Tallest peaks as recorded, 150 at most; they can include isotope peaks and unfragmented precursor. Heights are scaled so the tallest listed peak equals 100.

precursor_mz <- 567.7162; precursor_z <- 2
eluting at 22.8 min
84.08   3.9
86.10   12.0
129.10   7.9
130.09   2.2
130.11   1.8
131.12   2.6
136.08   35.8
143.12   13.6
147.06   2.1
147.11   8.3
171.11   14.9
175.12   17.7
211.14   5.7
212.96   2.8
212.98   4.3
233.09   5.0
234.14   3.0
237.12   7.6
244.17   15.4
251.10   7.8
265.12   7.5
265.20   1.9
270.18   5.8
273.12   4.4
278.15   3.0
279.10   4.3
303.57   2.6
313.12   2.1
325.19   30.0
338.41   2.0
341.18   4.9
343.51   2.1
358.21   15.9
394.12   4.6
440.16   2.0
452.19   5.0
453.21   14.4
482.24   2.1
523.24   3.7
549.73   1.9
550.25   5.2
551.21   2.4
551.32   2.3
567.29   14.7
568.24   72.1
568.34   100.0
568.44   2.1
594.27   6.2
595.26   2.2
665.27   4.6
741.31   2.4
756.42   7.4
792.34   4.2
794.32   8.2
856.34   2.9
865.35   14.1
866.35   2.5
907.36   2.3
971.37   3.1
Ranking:
1. YDDM(ox)AAC(pam)MK | 99%
Mods: oxidation on M4 and propionamide on C7 | Monoisotopic mass: 1133.4192 Da | Precursor mass error: -1.2 ppm | Intensity explained: 19% | Bonds covered: 8 of 8 | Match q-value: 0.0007 | Protein match: 14-3-3 protein zeta/delta (YWHAZ, P63103) | Residues: 19-27 | Species: Bos taurus | Measured neutral mass: 1133.418 Da | Order not fixed by the main ion series: none
Assigned peaks: 84.08 immonium K-17; 129.10 y1-18; 130.09 y1-17; 136.08 immonium Y; 147.11 y1; 251.10 a2; 278.15 y2; 279.10 b2; 394.12 b3; 452.19 y3; 523.24 y4; 594.27 y5; 741.31 y6; 792.34 y7-64; 856.34 y7; 907.36 y8-64; 971.37 y8
Likely also present: GLVAEDSGGDSK [z=2] - 171.11 b2; 234.14 y2; 270.18 b3; 550.25 y6; 665.27 y7; 794.32 y8; 865.35 y9

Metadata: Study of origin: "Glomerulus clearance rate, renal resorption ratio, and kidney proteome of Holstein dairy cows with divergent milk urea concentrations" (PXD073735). Origin (species): Bos taurus. Recorded for this sample: strain: German Holstein; material: kidney cortex and medulla; medium: total mixed ration, 15% crude protein. Proteolysis: trypsin. Mass spectrometer used: Q Exactive HF.